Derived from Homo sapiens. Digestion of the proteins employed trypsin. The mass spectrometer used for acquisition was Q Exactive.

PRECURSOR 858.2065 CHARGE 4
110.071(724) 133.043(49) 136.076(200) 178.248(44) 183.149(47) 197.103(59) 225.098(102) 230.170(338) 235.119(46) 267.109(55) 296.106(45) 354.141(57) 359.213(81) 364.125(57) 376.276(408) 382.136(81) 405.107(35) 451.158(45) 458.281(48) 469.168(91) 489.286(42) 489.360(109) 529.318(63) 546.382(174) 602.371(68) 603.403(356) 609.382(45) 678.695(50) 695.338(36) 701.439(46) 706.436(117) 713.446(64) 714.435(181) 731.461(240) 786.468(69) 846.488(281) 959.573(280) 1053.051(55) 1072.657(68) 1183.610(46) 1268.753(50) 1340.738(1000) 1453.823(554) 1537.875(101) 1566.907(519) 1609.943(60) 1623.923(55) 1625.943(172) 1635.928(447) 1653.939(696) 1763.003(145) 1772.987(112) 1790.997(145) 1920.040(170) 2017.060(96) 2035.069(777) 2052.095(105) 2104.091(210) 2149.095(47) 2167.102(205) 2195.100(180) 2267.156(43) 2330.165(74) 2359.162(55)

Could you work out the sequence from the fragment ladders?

The 4+ precursor ion, m/z 858.2065, has neutral mass 3428.797 Da.

y series, read from the C-terminus, starting from water plus a proton (19.018):
y1 376.276: +357.258 = K(+229.16)
y2 489.360: +113.084 = L/I
y3 546.382: +57.022 = G
y4 603.403: +57.021 = G
y5 731.461: +128.058 = Q
y6 846.488: +115.027 = D
y7 959.573: +113.085 = L/I
y8 1072.657: +113.084 = L/I
Gap from the last y ion to MH+: 2357.15 = a stretch that the mass alone does not identify

Series: b; read from: N-terminus; start: a proton (1.007):
b1 359.213: +358.206 = E with the terminal +229.16
b2 458.281: +99.068 = V
b3 529.318: +71.037 = A
b5 786.468: +257.150 = perhaps R + T (order unknown)
b(n) 1340.738: +554.270 = a stretch that the mass alone does not identify
b(n) 1453.823: +113.085 = L/I
b(n) 1566.907: +113.084 = L/I
b(n) 1653.939: +87.032 = S
b(n) 1790.997: +137.058 = H
b(n) 1920.040: +129.043 = E
b(n) 2035.069: +115.029 = D
b(n) 2195.100: +160.031 = C(+57.02)

Joining the ladders at b 2195.100 and y 1072.657: 163.05 = Y

The steps fix (tmt)-EVA[gap 257.150][gap 554.270]LLSHEDC(cam)YLLDQGGLK(tmt), where a mass stands for residues that they leave open. I and L are not distinguished.

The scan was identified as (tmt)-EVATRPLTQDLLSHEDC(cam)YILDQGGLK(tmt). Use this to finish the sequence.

- TR: calculated 257.149, observed 257.150
- PLTQD: calculated 554.270, observed 554.270
The whole peptide comes to 3428.802 Da, against 3428.797 measured.

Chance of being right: 0.99
Explained peaks: y1 (376.28), y2 (489.36), y3 (546.38), y4 (603.40), y5 (731.46), y6 (846.49), y7 (959.57), y8 (1072.66), b1 (359.21), b2 (458.28), b3 (529.32), b5 (786.47), b10 (1340.74), b11 (1453.82), b12 (1566.91), b13 (1653.94), b14 (1791.00), b15 (1920.04), b16 (2035.07), b17 (2195.10), y5-NH3 (714.44), b13-H2O (1635.93), b14-H2O (1772.99), b16-H2O (2017.06), a13 (1625.94), a14 (1763.00), a17 (2167.10), int SH-CO (197.10), int SH (225.10), int HE (267.11), int SHE (354.14), int HED-H2O (364.13), int HED (382.14), int EDC(cam) (405.11), int SHED (469.17), immonium H (110.07), immonium C(cam) (133.04), immonium Y (136.08), whole tag (230.17)